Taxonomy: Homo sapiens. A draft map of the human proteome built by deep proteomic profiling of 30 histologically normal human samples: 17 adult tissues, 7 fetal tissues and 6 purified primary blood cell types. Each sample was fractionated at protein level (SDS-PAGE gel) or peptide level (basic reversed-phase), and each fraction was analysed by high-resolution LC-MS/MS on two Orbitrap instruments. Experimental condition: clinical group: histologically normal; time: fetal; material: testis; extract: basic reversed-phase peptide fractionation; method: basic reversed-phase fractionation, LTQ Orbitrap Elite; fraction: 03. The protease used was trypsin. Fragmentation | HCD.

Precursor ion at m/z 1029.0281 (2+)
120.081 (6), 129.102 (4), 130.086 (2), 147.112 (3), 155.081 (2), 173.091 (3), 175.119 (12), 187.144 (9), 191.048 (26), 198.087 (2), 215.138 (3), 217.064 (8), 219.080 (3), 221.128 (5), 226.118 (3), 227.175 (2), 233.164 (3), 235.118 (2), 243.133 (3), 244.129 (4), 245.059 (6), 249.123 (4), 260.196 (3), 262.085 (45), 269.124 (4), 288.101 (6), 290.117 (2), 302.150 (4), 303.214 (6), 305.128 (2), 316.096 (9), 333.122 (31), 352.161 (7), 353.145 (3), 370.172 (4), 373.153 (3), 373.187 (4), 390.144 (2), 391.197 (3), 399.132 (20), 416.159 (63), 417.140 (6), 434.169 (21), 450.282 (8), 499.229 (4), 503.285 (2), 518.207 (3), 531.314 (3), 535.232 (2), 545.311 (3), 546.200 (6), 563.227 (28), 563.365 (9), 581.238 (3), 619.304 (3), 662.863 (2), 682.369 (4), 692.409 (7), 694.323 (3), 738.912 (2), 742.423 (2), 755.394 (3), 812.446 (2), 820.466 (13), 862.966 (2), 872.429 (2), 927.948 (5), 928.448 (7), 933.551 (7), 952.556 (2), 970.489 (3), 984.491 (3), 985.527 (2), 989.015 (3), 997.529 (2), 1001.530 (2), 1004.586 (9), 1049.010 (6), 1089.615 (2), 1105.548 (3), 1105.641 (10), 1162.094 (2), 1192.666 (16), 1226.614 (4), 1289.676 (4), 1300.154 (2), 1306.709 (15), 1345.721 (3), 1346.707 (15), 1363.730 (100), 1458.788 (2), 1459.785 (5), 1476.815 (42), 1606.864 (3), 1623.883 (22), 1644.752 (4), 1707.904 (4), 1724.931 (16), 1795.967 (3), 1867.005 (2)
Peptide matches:
1. (+43.01)-M(+15.99)AATFIGNSTAIQELFKR (0.99)
Modified residues: carbamylation on the N-terminus and oxidation on M1
Mass error: +0.2 ppm
Explained intensity: 75%
Backbone bonds with an ion: 17 of 17
Protein: Tubulin beta-4A chain (TUBB4A, P04350)
Protein's organism: Homo sapiens
Neutral mass: 2056.042 Da
Residues whose order the peaks leave open: none
Interpreted peaks:
m/z 175.119: y1
m/z 303.214: y2
m/z 450.282: y3
m/z 563.365: y4
m/z 692.409: y5
m/z 820.466: y6
m/z 933.551: y7
m/z 1004.586: y8
m/z 1105.641: y9
m/z 1192.666: y10
m/z 1306.709: y11
m/z 1363.730: y12
m/z 682.369: y12++
m/z 1476.815: y13
m/z 738.912: y13++
m/z 1623.883: y14
m/z 812.446: y14++
m/z 1724.931: y15
m/z 862.966: y15++
m/z 1795.967: y16
m/z 1867.005: y17
m/z 191.048: b1
m/z 262.085: b2
m/z 333.122: b3
m/z 434.169: b4
m/z 581.238: b5
m/z 694.323: b6
m/z 1289.676: y11-NH3
m/z 1345.721: y12-H2O
m/z 1346.707: y12-NH3
m/z 1459.785: y13-NH3
m/z 1606.864: y14-NH3
m/z 1707.904: y15-NH3
m/z 198.087: b2-CH4SO
m/z 269.124: b3-CH4SO
m/z 370.172: b4-CH4SO
m/z 416.159: b4-H2O
m/z 563.227: b5-H2O
m/z 305.128: a3
m/z 155.081: int. AT-H2O
m/z 173.091: int. AT
m/z 215.138: int. EL-CO
m/z 221.128: int. TF-CO
m/z 226.118: int. AAT-H2O
m/z 243.133: int. EL
m/z 244.129: int. AAT
m/z 249.123: int. TF
m/z 391.197: int. AATF
m/z 120.081: F immonium